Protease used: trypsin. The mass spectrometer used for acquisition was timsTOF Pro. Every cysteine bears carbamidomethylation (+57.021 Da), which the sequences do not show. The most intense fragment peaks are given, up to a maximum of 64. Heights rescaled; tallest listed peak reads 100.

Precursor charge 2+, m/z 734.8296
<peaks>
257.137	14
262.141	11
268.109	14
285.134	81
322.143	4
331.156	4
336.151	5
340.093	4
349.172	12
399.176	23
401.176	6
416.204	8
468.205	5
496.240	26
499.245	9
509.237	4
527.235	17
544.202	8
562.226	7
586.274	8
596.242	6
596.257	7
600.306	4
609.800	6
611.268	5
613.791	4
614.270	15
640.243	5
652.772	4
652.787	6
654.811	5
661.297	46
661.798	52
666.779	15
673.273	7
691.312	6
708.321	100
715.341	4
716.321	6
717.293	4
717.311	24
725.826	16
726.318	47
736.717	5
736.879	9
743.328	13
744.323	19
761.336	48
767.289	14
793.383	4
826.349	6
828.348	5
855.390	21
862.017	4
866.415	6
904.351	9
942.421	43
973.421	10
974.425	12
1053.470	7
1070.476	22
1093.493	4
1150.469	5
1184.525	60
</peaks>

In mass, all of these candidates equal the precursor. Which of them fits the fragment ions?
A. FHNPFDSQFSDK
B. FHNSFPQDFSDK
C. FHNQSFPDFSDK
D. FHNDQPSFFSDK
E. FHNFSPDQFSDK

Best fit: C

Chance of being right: 99%
Annotation:
257.137 a2
262.141 y2
285.134 b2
349.172 y3
399.176 b3
496.240 y4
499.245 a4
527.235 b4
586.274 a5
596.257 b5-H2O
611.268 y5
614.270 b5
652.772 b11-H2O++
652.787 y11-NH3++
661.297 y11++
661.798 y11++ isotope
708.321 y6
725.826 parent-H2O++
726.318 parent-NH3++
743.328 b6-H2O
761.336 b6
855.390 y7
942.421 y8
973.421 b8
974.425 b8 isotope
1070.476 y9
1184.525 y10